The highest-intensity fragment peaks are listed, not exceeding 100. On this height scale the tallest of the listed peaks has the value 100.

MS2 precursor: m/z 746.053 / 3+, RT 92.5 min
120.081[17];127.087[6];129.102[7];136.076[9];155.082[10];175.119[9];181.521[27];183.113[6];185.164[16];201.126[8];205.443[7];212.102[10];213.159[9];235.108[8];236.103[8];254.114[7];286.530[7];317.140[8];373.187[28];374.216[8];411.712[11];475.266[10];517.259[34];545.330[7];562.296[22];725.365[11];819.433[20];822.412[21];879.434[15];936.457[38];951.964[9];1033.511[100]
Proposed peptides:
1) LVFSPFQPSSLPGGPYSTGAAR: 99%
Formula: C103H154N26O30
Share of listed intensity explained: 83%
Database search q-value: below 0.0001
Source protein: Uncharacterized protein (TGME49_280590, A0A125YM71)
Position in protein: 694-715
Protein's organism: Toxoplasma gondii
Neutral mass: 2235.137 Da
Order not fixed by the main ion series: L1-V2, F3-Q7, P8-L11, G19-A21
Ions assigned: 120.081 [imm F] | 127.087 [int(PG-CO)] | 136.076 [imm Y] | 155.082 [int(PG)] | 175.119 [y1] | 183.113 [int(SL-H2O)] | 185.164 [a2] | 201.126 [int(SL)] | 212.102 [int(PGG)] | 213.159 [b2] | 235.108 [int(FS)] | 373.187 [int(PFQ)] | 374.216 [y4] | 411.712 [y8++] | 475.266 [y5] | 517.259 [y11++] | 562.296 [y6] | 725.365 [y7] | 819.433 [b7] | 822.412 [y8] | 879.434 [y9] | 936.457 [y10] | 1033.511 [y11]

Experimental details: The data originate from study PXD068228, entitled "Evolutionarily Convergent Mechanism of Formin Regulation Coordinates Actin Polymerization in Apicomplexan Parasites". The specimen is from Toxoplasma gondii ME49. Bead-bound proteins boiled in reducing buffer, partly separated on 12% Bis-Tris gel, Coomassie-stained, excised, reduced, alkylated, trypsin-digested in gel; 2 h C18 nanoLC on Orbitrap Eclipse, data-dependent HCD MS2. Experimental condition: strain: ME49; extract: in-gel tryptic digest. The protein sample was treated with trypsin for digestion. Spectra were acquired on Orbitrap Eclipse.